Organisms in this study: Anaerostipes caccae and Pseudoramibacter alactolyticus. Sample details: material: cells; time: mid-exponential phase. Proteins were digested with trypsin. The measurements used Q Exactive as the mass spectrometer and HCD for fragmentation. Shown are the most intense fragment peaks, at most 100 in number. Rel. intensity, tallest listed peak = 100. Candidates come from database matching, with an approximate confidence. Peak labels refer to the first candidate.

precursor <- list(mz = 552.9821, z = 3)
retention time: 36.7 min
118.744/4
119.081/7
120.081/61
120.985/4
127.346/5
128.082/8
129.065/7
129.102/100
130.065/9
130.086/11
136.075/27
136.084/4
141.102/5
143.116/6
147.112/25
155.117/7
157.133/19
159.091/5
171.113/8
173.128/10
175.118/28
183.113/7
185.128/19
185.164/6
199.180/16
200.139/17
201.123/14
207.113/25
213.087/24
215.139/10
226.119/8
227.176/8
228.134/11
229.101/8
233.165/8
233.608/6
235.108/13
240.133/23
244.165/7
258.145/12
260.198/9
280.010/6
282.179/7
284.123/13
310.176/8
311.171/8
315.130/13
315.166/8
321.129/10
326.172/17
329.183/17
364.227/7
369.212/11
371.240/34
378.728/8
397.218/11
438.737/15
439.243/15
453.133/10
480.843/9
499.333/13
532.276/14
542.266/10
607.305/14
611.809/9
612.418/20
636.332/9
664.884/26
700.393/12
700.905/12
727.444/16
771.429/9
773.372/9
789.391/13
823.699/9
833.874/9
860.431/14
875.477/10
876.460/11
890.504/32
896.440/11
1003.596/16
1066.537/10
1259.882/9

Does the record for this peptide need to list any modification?
Modifications to report: none.

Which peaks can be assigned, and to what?
y1 +R 175.118
y3 +PV 371.240
y4 +K 499.333
y5 +L 612.418
y6 +D 727.444
y6²⁺ 364.227
y7 +Y 890.504
y8 +L 1003.596
y11²⁺ +PDI 664.884
y12²⁺ +A 700.393
b2 +EK 258.145
b3 +A 329.183
b2-H2O 240.133
b3-H2O 311.171
b6-H2O 636.332
internal APD 284.123
internal PDI 326.172
Y immonium 136.075

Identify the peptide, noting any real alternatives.
EKAPDILYDLKPVR
Chance of being right: 0.99

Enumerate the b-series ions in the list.
b2 and b3.

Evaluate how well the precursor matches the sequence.
The theoretical m/z is 552.9822, which gives an error of -0.1 ppm.